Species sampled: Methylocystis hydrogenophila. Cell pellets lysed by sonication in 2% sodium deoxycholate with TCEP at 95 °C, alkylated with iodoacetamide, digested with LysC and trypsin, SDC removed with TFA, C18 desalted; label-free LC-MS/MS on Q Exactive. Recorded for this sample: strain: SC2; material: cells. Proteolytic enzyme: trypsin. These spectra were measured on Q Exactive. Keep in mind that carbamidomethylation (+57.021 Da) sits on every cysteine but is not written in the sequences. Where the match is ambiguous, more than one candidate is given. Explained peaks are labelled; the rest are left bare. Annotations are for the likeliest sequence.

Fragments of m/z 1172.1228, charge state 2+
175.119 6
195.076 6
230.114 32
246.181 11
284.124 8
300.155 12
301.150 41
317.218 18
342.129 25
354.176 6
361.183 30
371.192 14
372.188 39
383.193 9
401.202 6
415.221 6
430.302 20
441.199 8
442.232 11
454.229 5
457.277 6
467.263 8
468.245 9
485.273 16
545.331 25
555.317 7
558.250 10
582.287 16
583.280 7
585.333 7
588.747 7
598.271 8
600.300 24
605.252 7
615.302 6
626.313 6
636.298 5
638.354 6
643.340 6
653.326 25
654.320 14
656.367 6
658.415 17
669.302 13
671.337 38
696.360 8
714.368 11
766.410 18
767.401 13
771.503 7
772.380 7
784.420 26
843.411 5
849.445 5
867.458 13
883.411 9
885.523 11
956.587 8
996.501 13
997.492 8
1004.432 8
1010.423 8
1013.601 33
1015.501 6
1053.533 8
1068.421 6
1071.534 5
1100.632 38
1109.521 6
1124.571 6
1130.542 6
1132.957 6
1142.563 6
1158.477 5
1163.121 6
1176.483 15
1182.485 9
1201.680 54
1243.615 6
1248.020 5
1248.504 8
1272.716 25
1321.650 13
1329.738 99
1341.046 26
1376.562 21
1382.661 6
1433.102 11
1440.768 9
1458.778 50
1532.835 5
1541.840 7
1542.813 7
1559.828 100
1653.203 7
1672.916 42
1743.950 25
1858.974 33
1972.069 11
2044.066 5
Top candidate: no peptide assigned
Precursor neutral mass: 2342.231 Da